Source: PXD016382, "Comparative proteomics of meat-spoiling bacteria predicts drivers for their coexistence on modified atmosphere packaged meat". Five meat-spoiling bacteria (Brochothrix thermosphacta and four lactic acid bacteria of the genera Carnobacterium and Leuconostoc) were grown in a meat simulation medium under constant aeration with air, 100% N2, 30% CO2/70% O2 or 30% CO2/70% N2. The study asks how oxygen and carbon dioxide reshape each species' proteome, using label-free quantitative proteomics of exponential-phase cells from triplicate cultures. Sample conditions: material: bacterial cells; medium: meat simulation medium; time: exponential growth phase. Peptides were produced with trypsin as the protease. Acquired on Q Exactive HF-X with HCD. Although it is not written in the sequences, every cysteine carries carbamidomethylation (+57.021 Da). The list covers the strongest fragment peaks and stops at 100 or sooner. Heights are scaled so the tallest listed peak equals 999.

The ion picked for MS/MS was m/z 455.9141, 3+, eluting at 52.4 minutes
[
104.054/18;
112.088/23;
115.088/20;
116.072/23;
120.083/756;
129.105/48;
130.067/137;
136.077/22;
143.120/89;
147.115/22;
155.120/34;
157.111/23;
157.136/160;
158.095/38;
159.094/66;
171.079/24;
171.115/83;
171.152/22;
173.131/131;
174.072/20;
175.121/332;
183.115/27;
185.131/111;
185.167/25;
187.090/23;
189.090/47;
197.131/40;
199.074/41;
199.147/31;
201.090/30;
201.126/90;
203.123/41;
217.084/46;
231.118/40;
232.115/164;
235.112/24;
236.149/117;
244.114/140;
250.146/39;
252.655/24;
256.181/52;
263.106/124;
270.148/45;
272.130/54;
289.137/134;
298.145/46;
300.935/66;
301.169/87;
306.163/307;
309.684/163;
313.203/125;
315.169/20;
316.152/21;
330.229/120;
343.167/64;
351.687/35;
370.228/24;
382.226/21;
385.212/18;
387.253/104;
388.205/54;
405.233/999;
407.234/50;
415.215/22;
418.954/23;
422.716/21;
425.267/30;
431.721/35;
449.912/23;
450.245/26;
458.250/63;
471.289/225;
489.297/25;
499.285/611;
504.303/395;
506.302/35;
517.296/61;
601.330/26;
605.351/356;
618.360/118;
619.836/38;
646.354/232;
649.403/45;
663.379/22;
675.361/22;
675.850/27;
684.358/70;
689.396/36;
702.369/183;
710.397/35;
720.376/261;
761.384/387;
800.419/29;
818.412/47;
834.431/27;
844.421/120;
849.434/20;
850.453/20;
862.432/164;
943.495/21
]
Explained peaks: 104.05 -> M immonium; 112.09 -> R-NH3 immonium; 120.08 -> F immonium; 157.11 -> y1-H2O; 158.10 -> y1-NH3; 159.09 -> W immonium; 171.15 -> internal VV-CO; 173.13 -> internal TV-CO; 175.12 -> y1; 183.12 -> internal TV-H2O; 189.09 -> internal DT-CO; 199.07 -> internal DT-H2O; 199.15 -> internal VV; 201.13 -> internal TV; 203.12 -> y3^2; 217.08 -> internal DT; 231.12 -> internal VM; 235.11 -> internal FD-CO; 250.15 -> b4^2; 252.66 -> y4^2; 256.18 -> b2; 263.11 -> internal FD; 289.14 -> y2-NH3; 298.15 -> internal DTV-H2O; 306.16 -> y2; 313.20 -> b3; 315.17 -> b5-NH3^2; 316.15 -> internal DTV; 351.69 -> y6-H2O^2; 388.21 -> y3-NH3; 405.23 -> y3; 422.72 -> b7-H2O^2; 431.72 -> b7^2; 449.91 -> p-H2O^3; 450.25 -> p-H2O^3 isotope; 471.29 -> a4; 499.29 -> b4; 504.30 -> y4; 605.35 -> y5; 618.36 -> a5; 646.35 -> b5; 702.37 -> y6-H2O; 720.38 -> y6; 761.38 -> b6; 844.42 -> b7-H2O; 849.43 -> y7-H2O; 862.43 -> b7; 943.50 -> b8-H2O
Potential peptides:
1) RVGWFDTVVMR, firm, 99%
Theoretical neutral mass: 1364.7023 Da
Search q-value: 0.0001
Residues whose order the peaks leave open: R1-V2